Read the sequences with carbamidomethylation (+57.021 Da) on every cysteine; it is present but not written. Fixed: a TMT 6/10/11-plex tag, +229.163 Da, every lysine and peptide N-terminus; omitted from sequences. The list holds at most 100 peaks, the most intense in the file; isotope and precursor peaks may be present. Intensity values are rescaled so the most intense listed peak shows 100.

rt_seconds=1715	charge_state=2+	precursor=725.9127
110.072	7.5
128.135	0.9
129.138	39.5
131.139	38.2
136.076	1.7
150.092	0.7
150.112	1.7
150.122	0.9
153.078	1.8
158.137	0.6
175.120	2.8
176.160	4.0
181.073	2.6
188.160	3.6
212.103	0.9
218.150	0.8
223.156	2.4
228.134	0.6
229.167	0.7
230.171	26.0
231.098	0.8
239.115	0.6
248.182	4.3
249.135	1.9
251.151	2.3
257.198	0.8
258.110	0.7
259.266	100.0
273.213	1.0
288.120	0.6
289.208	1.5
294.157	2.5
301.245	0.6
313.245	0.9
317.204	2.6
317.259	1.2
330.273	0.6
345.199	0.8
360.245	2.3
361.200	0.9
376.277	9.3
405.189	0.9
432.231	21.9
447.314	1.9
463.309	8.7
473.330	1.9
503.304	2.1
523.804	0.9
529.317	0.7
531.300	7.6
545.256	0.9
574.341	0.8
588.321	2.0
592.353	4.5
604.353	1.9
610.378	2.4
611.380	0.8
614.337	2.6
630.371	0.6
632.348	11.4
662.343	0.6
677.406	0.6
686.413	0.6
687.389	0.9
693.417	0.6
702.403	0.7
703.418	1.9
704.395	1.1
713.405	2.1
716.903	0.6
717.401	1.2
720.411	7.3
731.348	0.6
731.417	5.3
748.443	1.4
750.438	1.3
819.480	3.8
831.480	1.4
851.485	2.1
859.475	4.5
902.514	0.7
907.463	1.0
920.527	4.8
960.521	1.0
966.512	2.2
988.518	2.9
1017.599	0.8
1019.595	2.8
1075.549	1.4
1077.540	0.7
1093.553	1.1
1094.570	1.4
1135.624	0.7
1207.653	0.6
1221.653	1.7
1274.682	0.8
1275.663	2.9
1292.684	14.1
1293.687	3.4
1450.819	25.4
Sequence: SDVTVQESK
Confidence: 99%
Not ruled out: nothing close
Modified residues: only the fixed ones
Elemental formula: C56[13C]8H109N13[15N]2O22
Error: +1.9 ppm
Intensity explained: 54%
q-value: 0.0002
Source protein: RNA-binding protein KhpB (khpB, Q01620)
Location: 79-87
Measured neutral mass: 1449.811 Da
Order not shown by the fragments: none
Annotation: 129.138 [tag reporter], 131.139 [tag reporter], 230.171 [cleaved tag], 1450.819 [p], 432.231 [b2], 632.348 [b4], 376.277 [y1], 463.309 [y2], 531.300 [b3], 720.411 [y4], 731.417 [b5], 920.527 [y6], 592.353 [y3], 859.475 [b6], 819.480 [y5], 988.518 [b7], 1019.595 [y7], 317.204 [b1], 614.337 [b4-H2O], 503.304 [a3], 713.405 [b5-H2O], 703.418 [a5], 604.353 [a4], 289.208 [a1], 1075.549 [b8], 831.480 [a6], 717.401 [p-NH3++], 960.521 [a7], 128.135 [tag reporter], 574.341 [y3-H2O], 702.403 [y4-H2O], 902.514 [y6-H2O], 716.903 [p-H2O++]

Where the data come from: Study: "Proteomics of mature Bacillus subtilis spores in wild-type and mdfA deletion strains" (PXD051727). Species of origin: Bacillus subtilis PY79. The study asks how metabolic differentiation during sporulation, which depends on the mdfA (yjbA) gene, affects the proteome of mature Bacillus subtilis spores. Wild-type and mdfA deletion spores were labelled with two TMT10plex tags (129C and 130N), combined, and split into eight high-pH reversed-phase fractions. Sample details: strain: PY79; material: mature spores; extract: high pH reversed-phase peptide fraction; fraction: 1. Peptides were produced with trypsin as the protease. The experiment used Orbitrap Fusion as its mass spectrometer.